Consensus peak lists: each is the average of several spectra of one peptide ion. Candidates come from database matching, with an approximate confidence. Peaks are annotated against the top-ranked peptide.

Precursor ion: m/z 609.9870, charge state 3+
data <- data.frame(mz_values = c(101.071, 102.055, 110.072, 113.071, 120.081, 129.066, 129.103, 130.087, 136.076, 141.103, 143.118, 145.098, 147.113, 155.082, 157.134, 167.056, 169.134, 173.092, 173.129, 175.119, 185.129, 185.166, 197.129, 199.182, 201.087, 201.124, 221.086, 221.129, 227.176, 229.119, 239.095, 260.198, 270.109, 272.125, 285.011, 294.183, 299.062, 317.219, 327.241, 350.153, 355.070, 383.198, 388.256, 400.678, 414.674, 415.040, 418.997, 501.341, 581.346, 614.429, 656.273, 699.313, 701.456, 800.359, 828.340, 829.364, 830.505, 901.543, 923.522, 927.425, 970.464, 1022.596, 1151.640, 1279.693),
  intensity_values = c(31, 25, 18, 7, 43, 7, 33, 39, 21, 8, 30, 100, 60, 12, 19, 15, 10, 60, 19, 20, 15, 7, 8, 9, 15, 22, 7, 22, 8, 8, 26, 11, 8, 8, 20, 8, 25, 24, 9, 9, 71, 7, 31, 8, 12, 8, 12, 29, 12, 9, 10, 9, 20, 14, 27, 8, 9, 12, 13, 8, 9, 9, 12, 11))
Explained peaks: 147.113 y1, 260.198 y2, 317.219 y3, 388.256 y4, 501.341 y5, 614.429 y6, 701.456 y7, 830.505 y8, 901.543 y9, 1151.640 y11, 1279.693 y12, 173.092 b2, 828.340 b7, 927.425 b8, 129.103 y1-H2O, 130.087 y1-NH3, 155.082 b2-H2O, 145.098 a2, 800.359 a7, 129.066 internal-AG, 157.134 internal-LA-CO, 173.129 internal-SI-CO, 185.129 internal-LA, 199.182 internal-IL-CO, 201.087 internal-AE, 201.124 internal-SI, 227.176 internal-IL, 101.071 Imm-Q, 102.055 Imm-E, 120.081 Imm-F
Leading candidate: TATFQQEVAESILAGIK and a sodium ion in place of a proton (+21.982 Da), position not fixed by the fragments
Assignment confidence: 99%
Protein match: N-acetylmuramoyl-L-alanine amidase AmiC (amiC, P63883)
Position in protein: 388-404

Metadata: Organism(s): Escherichia coli. Tandem mass spectra were obtained by HCD.